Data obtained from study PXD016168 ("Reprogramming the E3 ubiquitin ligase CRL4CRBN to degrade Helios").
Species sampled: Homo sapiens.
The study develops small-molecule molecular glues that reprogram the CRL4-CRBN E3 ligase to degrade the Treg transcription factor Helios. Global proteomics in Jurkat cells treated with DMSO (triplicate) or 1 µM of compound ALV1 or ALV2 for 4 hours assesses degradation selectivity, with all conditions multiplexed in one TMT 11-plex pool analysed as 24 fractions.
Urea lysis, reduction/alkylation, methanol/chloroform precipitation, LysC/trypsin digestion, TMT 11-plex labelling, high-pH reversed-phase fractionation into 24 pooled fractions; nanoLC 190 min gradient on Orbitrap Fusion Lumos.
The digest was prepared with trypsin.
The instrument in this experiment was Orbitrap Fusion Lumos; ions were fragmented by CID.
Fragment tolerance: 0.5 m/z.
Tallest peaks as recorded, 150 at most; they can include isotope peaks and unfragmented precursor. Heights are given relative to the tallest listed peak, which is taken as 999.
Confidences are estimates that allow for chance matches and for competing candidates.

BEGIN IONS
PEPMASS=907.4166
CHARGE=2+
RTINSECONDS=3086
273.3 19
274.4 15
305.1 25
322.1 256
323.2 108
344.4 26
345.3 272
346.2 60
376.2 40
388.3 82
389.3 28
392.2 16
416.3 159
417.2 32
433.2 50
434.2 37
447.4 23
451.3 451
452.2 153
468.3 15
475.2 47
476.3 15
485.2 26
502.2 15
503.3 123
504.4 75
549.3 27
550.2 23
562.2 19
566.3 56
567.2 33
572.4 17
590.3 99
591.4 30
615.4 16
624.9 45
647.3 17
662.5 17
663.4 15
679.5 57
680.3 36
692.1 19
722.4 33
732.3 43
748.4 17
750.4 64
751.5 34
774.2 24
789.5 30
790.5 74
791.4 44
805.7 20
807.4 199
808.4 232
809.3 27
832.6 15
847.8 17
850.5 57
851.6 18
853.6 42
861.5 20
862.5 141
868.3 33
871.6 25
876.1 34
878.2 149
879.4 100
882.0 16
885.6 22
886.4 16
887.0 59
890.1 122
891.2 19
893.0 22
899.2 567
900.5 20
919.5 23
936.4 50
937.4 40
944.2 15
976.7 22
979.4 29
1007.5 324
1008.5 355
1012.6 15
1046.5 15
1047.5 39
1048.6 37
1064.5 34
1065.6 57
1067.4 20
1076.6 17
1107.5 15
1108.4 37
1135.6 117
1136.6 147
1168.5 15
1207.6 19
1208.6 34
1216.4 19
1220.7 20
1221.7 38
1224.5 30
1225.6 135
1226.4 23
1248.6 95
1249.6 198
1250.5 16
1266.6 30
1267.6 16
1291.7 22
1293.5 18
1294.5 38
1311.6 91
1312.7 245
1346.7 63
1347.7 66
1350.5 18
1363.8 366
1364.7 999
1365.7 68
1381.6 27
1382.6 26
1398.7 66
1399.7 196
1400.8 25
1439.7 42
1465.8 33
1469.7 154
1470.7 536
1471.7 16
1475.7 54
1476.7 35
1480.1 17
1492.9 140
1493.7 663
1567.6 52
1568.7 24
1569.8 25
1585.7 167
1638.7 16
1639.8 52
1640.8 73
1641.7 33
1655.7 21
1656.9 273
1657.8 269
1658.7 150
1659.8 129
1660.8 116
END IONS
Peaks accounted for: 322.1 y2; 345.3 b1; 388.3 a2; 416.3 b2; 417.2 b2 iso1; 433.2 y3-H2O; 451.3 y3; 452.2 y3 iso1; 475.2 a3; 503.3 b3; 549.3 y4-NH3; 566.3 y4; 590.3 b4; 591.4 b4 iso1; 679.5 y5; 722.4 a5; 750.4 b5; 751.5 b5 iso1; 789.5 y6-H2O; 790.5 y6-NH3; 791.4 y6-NH3 iso1; 807.4 y6; 861.5 b6-NH3; 919.5 y7-NH3; 936.4 y7; 979.4 a7; 1007.5 b7; 1047.5 y8-NH3; 1064.5 y8; 1135.6 b8; 1224.5 y9; 1248.6 b9; 1311.6 y10; 1363.8 b10; 1381.6 y11-NH3; 1382.6 y11-NH3 iso1; 1398.7 y11; 1469.7 y12; 1475.7 b11-NH3; 1476.7 b11-NH3 iso1; 1639.8 b12
Suggested sequence: [TMT6plex]-DASSC[Carbamidomethyl]QEQLDEFR [99%]
Precursor error: +1.9 ppm; Share of listed intensity explained: 32%; Bond coverage: 12 of 12; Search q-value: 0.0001; Source protein: Microtubule-actin cross-linking factor 1, isoforms 1/2/3/4/5 (MACF1, Q9UPN3); Location: 4321-4333; Species: Homo sapiens; Neutral mass: 1812.819 Da